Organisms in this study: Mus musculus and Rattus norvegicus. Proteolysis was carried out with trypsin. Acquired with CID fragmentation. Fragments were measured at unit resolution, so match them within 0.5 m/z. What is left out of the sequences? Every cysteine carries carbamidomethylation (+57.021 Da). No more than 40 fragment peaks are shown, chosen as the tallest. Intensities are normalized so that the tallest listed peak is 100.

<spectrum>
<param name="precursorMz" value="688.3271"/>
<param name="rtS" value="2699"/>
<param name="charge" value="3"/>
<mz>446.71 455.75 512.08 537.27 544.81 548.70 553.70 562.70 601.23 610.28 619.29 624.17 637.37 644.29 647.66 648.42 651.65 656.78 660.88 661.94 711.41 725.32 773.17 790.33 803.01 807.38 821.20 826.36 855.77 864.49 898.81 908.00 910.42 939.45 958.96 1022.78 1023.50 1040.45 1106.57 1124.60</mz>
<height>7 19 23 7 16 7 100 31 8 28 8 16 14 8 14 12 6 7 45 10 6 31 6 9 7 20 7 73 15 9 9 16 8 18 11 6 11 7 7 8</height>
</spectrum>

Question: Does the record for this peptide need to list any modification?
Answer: Yes, report cyclisation to pyroglutamate on the N-terminus.

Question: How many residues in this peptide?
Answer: Peptide length = 18 residues.

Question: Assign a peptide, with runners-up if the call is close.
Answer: [-17.0265]-QHSSSREDLTLTTSDFQK (prob. 0.99)

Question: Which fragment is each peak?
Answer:
b10-H2O++ 553.70
y7+ 826.36
b12-H2O++ 660.88
y6+ 725.32
b10++ 562.70
b11-H2O++ 610.28
b8++ 455.75
y8+ 939.45
y16++ 908.00
y5+ 624.17
b17++ 958.96
b9+ or y9-NH3+ 1023.50
y15++ 864.49
b11++ 619.29
b8+ 910.42
b10+ 1124.60
y9+ 1040.45
y4+ 537.27
b13-H2O++ 711.41

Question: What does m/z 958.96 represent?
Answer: The annotation at m/z 958.96 is b17++, which stands for the first 17 residues (QHSSSREDLTLTTSDFQ), charge 2+.